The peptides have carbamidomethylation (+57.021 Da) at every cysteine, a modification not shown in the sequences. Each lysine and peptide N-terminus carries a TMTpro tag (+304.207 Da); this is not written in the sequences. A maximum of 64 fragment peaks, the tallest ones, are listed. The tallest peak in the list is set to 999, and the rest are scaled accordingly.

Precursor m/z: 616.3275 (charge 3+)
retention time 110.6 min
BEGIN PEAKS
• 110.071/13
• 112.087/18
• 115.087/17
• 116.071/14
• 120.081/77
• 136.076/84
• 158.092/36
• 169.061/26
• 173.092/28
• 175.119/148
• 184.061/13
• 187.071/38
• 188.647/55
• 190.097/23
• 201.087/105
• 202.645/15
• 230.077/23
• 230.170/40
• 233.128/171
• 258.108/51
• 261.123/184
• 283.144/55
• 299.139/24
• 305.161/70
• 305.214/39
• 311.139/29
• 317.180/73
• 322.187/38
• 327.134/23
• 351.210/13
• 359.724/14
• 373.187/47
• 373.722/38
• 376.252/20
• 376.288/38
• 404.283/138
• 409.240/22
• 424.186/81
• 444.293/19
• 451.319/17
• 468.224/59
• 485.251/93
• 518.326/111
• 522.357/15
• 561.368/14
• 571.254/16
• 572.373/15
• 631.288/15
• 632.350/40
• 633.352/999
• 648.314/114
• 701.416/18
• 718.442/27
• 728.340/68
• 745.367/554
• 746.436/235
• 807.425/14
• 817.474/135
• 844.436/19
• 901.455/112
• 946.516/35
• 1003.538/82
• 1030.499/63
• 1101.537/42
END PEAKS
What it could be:
1) VNDLAEGVPYYFR | 0.99
Mass error: +1.1 ppm; Cleavages seen: 12 of 12; Species: Homo sapiens; Observed mass: 1845.961 Da; Order not fixed by the main ion series: none
Peaks accounted for:
112.087	immonium R-NH3
120.081	immonium F
136.076	immonium Y
158.092	y1-NH3
169.061	int(EG-H2O)
173.092	int(AE-CO)
175.119	y1
187.071	int(EG)
201.087	int(AE)
230.077	int(ND)
233.128	int(PY-CO)
258.108	int(AEG)
261.123	int(PY)
283.144	int(YF-CO)
299.139	int(YY-CO)
305.161	y2-NH3
305.214	whole tag
311.139	int(YF)
322.187	y2
327.134	int(YY)
373.187	y5²⁺
376.288	a1
404.283	b1
424.186	int(PYY)
468.224	y3-NH3
485.251	y3
518.326	b2
571.254	int(PYYF)
631.288	y4-NH3
633.352	b3
648.314	y4
718.442	a4
728.340	y5-NH3
745.367	y5
746.436	b4
817.474	b5
844.436	y6
901.455	y7
946.516	b6
1003.538	b7
1030.499	y8
1101.537	y9

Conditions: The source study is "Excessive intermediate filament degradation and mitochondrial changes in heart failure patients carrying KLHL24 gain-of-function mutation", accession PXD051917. Organism(s): Homo sapiens. enzyme=trypsin. The instrument was Orbitrap Exploris 480, and the fragmentation method was HCD.